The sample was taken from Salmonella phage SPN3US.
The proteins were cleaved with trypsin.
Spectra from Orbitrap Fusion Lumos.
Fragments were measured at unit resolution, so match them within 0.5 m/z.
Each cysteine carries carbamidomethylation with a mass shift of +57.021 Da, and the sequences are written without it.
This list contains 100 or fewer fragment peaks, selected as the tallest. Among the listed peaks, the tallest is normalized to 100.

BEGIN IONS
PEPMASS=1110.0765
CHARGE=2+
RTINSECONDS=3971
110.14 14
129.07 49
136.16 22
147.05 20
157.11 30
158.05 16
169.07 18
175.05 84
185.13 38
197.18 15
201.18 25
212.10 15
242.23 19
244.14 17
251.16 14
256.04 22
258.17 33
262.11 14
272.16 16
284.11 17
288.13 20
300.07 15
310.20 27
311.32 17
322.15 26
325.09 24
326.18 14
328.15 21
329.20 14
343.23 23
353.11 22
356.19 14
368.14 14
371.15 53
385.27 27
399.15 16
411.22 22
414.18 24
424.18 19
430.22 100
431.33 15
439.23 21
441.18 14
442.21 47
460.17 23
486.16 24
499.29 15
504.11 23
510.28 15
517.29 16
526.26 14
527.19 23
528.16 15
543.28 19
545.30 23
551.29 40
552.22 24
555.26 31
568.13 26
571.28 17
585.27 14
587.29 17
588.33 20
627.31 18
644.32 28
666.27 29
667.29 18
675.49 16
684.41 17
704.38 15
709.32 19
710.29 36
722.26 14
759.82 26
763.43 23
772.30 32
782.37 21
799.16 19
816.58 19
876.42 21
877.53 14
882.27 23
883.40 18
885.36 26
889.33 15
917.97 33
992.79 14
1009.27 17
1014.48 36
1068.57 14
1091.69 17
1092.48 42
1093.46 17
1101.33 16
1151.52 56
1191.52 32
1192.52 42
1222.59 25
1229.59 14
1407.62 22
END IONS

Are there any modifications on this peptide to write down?
No.

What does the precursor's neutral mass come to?
The m/z less the proton mass (1.00728), all multiplied by 2, is 2218.138 Da.

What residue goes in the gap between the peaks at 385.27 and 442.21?
The difference is 56.94, which corresponds to glycine (G), residue mass 57.02.

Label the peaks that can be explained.
  110.14 imm. H
  157.11 a2
  175.05 y1
  185.13 b2
  256.04 b3
  288.13 y2
  385.27 b4
  414.18 a5
  424.18 b5-H2O
  430.22 y4
  431.33 y4 iso1
  442.21 b5
  527.19 y5-H2O or a6
  545.30 y5
  555.26 b6
  627.31 y6-NH3
  644.32 y6
  666.27 b7-H2O
  684.41 b7
  704.38 y14(2+)
  772.30 y7
  885.36 y8
  917.97 y18(2+)
  1014.48 y9
  1068.57 b12
  1151.52 y10
  1222.59 y11
  1407.62 y14

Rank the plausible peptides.
AIAEGLEQGGAAHEIQVDAALR, 0.99